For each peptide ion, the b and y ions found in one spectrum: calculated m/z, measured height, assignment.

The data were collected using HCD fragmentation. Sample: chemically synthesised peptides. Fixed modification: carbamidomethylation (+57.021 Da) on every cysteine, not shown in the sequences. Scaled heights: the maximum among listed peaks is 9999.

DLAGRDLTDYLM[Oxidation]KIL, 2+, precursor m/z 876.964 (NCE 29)
```text
132.102 (47) <y1>
229.118 (637) <b2>
245.186 (530) <y2>
300.155 (152) <b3>
357.177 (31) <b4>
373.281 (2069) <y3>
479.235 (363) <b9^2>
513.278 (305) <b5>
520.316 (788) <y4>
560.767 (1278) <b10^2>
617.309 (872) <b11^2>
628.305 (499) <b6>
633.400 (372) <y5>
690.827 (773) <b12^2>
727.390 (106) <y12^2>
741.389 (629) <b7>
754.874 (1127) <b13^2>
762.908 (144) <y13^2>
796.464 (662) <y6>
811.416 (9999) <b14^2>
819.450 (683) <y14^2>
842.437 (890) <b8>
911.491 (88) <y7>
957.464 (3720) <b9>
1012.538 (80) <y8>
1120.527 (2544) <b10>
1125.622 (94) <y9>
1233.611 (4565) <b11>
1380.646 (3928) <b12>
1453.772 (42) <y12>
1508.741 (595) <b13>
```

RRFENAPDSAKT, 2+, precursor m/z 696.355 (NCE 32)
```text
248.160 (934) <y2>
406.230 (1118) <y4>
493.744 (9477) <b8^2>
537.260 (936) <b9^2>
572.778 (730) <b10^2>
589.320 (439) <b4>
618.304 (671) <y11^2>
618.309 (671) <y6>
636.826 (9999) <b11^2>
703.363 (355) <b5>
774.401 (325) <b6>
986.480 (1378) <b8>
1144.549 (305) <b10>
```

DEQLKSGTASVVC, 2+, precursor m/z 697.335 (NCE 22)
```text
179.048 (8749) <y1>
245.077 (369) <b2>
278.117 (9999) <y2>
373.135 (1246) <b3>
377.185 (704) <y3>
464.217 (951) <y4>
465.730 (111) <b9^2>
486.219 (1144) <b4>
509.246 (726) <b10^2>
535.254 (268) <y5>
558.780 (1892) <b11^2>
575.300 (524) <y11^2>
608.314 (2242) <b12^2>
614.314 (346) <b5>
636.302 (126) <y6>
639.822 (26) <y12^2>
693.324 (140) <y7>
701.346 (205) <b6>
758.368 (134) <b7>
780.356 (457) <y8>
859.416 (210) <b8>
908.451 (584) <y9>
930.453 (587) <b9>
1017.485 (635) <b10>
1021.535 (344) <y10>
1116.553 (3015) <b11>
1149.593 (61) <y11>
1215.622 (2440) <b12>
```

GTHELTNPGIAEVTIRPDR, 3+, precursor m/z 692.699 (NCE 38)
```text
175.119 (5122) <y1>
296.135 (4650) <b3>
377.180 (204) <b7^2>
387.199 (1820) <y3>
425.178 (3801) <b4>
428.754 (1467) <y7^2>
493.275 (206) <y8^2>
528.793 (590) <y9^2>
538.262 (1158) <b5>
585.336 (637) <y10^2>
613.846 (581) <y11^2>
660.333 (235) <b13^2>
662.373 (9999) <y12^2>
719.394 (2800) <y13^2>
753.353 (639) <b7>
757.432 (208) <y6>
769.918 (4157) <y14^2>
826.460 (4821) <y15^2>
890.981 (3940) <y16^2>
951.489 (213) <b18^2>
985.543 (228) <y8>
1056.580 (540) <y9>
```

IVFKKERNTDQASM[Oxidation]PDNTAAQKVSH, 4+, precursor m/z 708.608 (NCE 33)
```text
156.077 (9999) <y1>
213.160 (1897) <b2>
243.109 (2087) <y2>
342.177 (1251) <y3>
470.272 (915) <y4>
478.251 (726) <y9^2>
584.291 (1335) <y11^2>
616.343 (2044) <b10^2>
669.368 (2724) <y6>
680.373 (1022) <b11^2>
715.891 (1571) <b12^2>
740.405 (2185) <y7>
759.407 (2010) <b13^2>
832.925 (2444) <b14^2>
841.453 (1151) <y8>
955.496 (733) <y9>
1167.575 (736) <y11>
```

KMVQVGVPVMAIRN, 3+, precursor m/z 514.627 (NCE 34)
```text
133.061 (3630) <y1>
244.138 (412) <b4^2>
289.162 (337) <y2>
322.183 (515) <b6^2>
400.726 (3413) <y7^2>
402.246 (1116) <y3>
473.283 (3213) <y4>
487.270 (1431) <b4>
586.338 (941) <b5>
604.324 (9999) <y5>
627.359 (533) <b12^2>
643.360 (3859) <b6>
703.392 (2739) <y6>
742.428 (5029) <b7>
800.445 (5239) <y7>
938.549 (607) <b9>
```

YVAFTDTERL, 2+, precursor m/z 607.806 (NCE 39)
```text
132.102 (148) <y1>
263.139 (9477) <b2>
288.203 (2397) <y2>
334.176 (1828) <b3>
417.246 (683) <y3>
518.293 (6537) <y4>
633.320 (1974) <y5>
734.368 (4343) <y6>
881.436 (3447) <y7>
952.473 (9999) <y8>
1051.542 (865) <y9>
```

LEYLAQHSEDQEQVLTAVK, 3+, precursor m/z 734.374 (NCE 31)
```text
147.113 (1872) <y1>
243.134 (9999) <b2>
246.181 (1028) <y2>
317.218 (1167) <y3>
406.197 (2654) <b3>
418.266 (2617) <y4>
519.281 (411) <b4>
531.350 (2346) <y5>
590.318 (164) <b5>
630.419 (1598) <y6>
657.802 (375) <b11^2>
722.323 (577) <b12^2>
742.373 (2353) <y13^2>
758.477 (1455) <y7>
786.352 (450) <b13^2>
806.402 (337) <y14^2>
835.886 (191) <b14^2>
841.921 (2861) <y15^2>
887.520 (1085) <y8>
898.463 (2583) <y16^2>
979.995 (5576) <y17^2>
1015.578 (575) <y9>
1044.516 (1426) <y18^2>
1071.510 (325) <b9>
1130.605 (710) <y10>
1186.537 (407) <b10>
1259.648 (432) <y11>
1314.596 (269) <b11>
1346.680 (1172) <y12>
1443.639 (259) <b12>
1483.739 (570) <y13>
```

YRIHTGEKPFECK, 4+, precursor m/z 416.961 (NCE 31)
```text
147.113 (7568) <y1>
217.132 (2220) <b3^2>
285.661 (6347) <b4^2>
307.143 (8857) <y2>
320.172 (3635) <b2>
336.185 (2134) <b5^2>
340.657 (6699) <y5^2>
361.530 (733) <b9^3>
364.696 (1904) <b6^2>
365.843 (762) <y9^3>
404.705 (1805) <y6^2>
410.552 (1279) <b10^3>
429.217 (3584) <b7^2>
433.256 (2203) <b3>
436.186 (3747) <y3>
453.567 (1101) <b11^3>
493.264 (3293) <b8^2>
497.737 (5688) <y8^2>
501.258 (2375) <y12^3>
506.910 (4880) <b12^3>
548.261 (7704) <y9^2>
570.315 (6161) <b4>
583.254 (6616) <y4>
673.332 (2060) <y11^2>
679.846 (1247) <b11^2>
680.307 (9999) <y5>
808.402 (1278) <y6>
857.426 (1676) <b7>
```

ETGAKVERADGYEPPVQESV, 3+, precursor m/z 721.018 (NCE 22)
```text
118.086 (820) <y1>
205.118 (4018) <y2>
231.098 (78) <b2>
334.161 (1611) <y3>
359.156 (51) <b4>
462.219 (1521) <y4>
529.267 (201) <b10^2>
561.288 (195) <y5>
639.310 (537) <b12^2>
658.341 (217) <y6>
703.831 (9125) <b13^2>
715.362 (2839) <b7>
752.357 (1847) <b14^2>
755.393 (2634) <y7>
800.884 (417) <b15^2>
850.418 (9999) <b16^2>
914.447 (6606) <b17^2>
965.979 (132) <y18^2>
978.969 (5629) <b18^2>
1022.485 (630) <b19^2>
1057.527 (85) <b10>
1277.612 (64) <b12>
1406.655 (309) <b13>
```